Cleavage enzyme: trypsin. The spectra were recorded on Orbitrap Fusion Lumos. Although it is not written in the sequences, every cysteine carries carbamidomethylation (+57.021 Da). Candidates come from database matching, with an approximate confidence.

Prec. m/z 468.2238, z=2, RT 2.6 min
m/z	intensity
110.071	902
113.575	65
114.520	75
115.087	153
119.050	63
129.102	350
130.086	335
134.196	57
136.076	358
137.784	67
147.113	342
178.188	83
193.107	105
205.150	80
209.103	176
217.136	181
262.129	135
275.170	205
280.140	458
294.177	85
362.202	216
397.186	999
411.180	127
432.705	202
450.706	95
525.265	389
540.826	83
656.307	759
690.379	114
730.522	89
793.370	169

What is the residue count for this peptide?
A total of 9 residues.

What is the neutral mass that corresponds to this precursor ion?
From (m/z − 1.00728) × 2 we get 934.433 Da.

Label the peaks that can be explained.
110.07: immonium H, 115.09: a2, 129.10: y1-H2O, 130.09: y1-NH3, 136.08: immonium Y, 147.11: y1, 209.10: int AH, 262.13: b3-H2O, 275.17: y3, 280.14: b3, 362.20: y4, 397.19: y7++, 411.18: b4, 432.71: y8++, 525.27: y5, 656.31: y6, 793.37: y7

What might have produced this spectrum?
1. AAHMYSGAK (99%)